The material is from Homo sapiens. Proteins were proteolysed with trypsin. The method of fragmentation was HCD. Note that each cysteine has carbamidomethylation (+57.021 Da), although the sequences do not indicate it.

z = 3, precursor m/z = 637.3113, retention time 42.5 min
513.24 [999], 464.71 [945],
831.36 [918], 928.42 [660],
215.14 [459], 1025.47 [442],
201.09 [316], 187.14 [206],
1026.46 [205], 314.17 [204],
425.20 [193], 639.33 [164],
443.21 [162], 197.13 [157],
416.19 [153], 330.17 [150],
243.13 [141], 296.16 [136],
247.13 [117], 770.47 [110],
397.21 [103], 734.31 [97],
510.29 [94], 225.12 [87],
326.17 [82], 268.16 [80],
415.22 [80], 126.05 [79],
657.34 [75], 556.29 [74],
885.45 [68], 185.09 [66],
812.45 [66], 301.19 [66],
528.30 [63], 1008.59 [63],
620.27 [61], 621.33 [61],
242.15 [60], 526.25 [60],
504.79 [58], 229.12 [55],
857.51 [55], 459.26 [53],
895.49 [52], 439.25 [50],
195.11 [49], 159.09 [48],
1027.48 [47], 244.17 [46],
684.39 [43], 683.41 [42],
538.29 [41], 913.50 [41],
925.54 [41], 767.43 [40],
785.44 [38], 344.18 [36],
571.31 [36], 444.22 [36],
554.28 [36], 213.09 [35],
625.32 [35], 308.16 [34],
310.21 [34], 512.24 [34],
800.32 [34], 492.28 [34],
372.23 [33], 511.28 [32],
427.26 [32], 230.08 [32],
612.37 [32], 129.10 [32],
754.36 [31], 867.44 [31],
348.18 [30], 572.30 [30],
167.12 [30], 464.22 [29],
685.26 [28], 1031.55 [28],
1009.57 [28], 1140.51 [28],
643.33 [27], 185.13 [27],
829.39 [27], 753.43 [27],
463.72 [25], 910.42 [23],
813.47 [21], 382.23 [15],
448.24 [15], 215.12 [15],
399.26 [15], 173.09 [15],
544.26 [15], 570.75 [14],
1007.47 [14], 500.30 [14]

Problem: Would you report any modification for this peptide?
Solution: Yes, the peptide is modified: deamidation on N12.

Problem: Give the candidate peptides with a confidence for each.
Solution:
#1 ELAEITLDPPPN(deam)CSAGPK: 99%

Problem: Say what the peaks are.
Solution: y(1)-H2O (129.10); int PP-CO (167.12); int AE-CO (173.09); int DP-CO (185.09); int LA (185.13); int PP (195.11); int AE (201.09); int DP (213.09); a(2) (215.14); b(2)-H2O (225.12); int LD (229.12); b(2) (243.13); y(2) (244.17); b(3)-H2O (296.16); y(3) (301.19); b(3) (314.17); int LDP (326.17); int TLD (330.17); int EIT (344.18); y(4) (372.23); int AEIT (415.22); y(8)(2+) (416.19); b(4)-H2O (425.20); int LAEI (427.26); y(5) (459.26); y(9)(2+) (464.71); y(10)(2+) (513.24); a(5) (528.30); b(5)-H2O (538.29); b(5) (556.29); y(11)(2+) (570.75); b(6)-H2O (639.33); b(6) (657.34); y(7) (734.31); y(8) (831.36); b(8)-H2O (867.44); b(8) (885.45); y(9) (928.42); y(10)-H2O (1007.47); y(10) (1025.47); y(11) (1140.51)

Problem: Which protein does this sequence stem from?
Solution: Ubiquitin-conjugating enzyme E2 E2 (UBE2E2, Q96LR5), residues 63 to 80; number of other genes with the same peptide: 1.

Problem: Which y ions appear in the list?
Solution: y2, y3, y4, y5, y7, y8, y9, y10 and y11.

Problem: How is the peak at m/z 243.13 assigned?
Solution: Identity of m/z 243.13: b(2) - the first 2 residues (EL), charge 1+.